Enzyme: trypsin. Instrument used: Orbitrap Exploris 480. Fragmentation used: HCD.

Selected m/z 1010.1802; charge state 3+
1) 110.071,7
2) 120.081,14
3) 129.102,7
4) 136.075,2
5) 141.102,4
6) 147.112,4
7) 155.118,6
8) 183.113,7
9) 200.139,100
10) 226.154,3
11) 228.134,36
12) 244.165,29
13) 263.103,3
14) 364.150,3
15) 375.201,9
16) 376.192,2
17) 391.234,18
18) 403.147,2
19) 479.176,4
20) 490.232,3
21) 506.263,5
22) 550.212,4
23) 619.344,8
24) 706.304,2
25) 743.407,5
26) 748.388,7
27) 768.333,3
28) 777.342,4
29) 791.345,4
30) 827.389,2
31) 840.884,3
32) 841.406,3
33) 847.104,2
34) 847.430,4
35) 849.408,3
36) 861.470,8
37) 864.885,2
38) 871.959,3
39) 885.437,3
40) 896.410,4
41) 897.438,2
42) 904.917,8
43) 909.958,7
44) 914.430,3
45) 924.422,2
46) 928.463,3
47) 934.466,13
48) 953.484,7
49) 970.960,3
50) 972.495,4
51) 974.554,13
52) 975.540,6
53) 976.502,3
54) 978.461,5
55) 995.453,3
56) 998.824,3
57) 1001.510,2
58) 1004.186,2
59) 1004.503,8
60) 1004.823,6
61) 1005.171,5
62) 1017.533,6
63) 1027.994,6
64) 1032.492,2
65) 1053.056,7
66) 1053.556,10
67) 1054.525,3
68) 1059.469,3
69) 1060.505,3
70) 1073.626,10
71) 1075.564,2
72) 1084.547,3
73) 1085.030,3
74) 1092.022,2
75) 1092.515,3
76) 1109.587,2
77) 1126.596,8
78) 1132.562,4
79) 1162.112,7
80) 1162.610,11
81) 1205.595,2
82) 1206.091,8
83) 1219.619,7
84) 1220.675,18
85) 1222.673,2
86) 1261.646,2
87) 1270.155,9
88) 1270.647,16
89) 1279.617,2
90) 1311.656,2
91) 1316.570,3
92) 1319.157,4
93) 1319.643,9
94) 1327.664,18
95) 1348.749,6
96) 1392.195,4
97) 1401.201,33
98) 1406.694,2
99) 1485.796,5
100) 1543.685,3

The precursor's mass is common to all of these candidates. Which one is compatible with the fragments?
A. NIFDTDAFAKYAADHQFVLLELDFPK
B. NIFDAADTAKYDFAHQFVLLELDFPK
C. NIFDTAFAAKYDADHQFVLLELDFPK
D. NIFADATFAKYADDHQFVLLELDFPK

A
Matched ions (b and y): 37 for A, 28 for B, 28 for C and 25 for D.

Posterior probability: 99%
Labelled peaks: Imm-H 110.071, Imm-F 120.081, y1-18 129.102, Imm-Y 136.075, y1 147.112, a2 200.139, y2-18 226.154, b2 228.134, y2 244.165, int. FD 263.103, int. FDT 364.150, b3 375.201, y3 391.234, int. DTDA 403.147, int. FDTD 479.176, b4 490.232, y4 506.263, y5 619.344, b6 706.304, y12^2+ 743.407, y6 748.388, b7 777.342, b15^2+ 840.884, y7 861.470, y15^2+ 871.959, y23^3+ 885.437, b16-17^2+ 896.410, b16^2+ 904.917, b8 924.422, y24^3+ 934.466, y16^2+ 953.484, y8 974.554, b17^2+ 978.461, b9 995.453, precursor-18^3+ 1004.186, precursor-17^3+ 1004.503, y17^2+ 1017.533, b18^2+ 1027.994, y18^2+ 1053.056, y18^2+ 13C 1053.556, y9 1073.626, y19^2+ 1126.596, b20-17^2+ 1132.562, y20^2+ 1162.112, y20^2+ 13C 1162.610, b21^2+ 1205.595, y21^2+ 1219.619, y10 1220.675, y22-17^2+ 1261.646, y22^2+ 1270.155, y22^2+ 13C 1270.647, y23-17^2+ 1319.157, b23^2+ 1319.643, y23^2+ 1327.664, y11 1348.749, y24-18^2+ 1392.195, y24^2+ 1401.201, y12 1485.796, b14 1543.685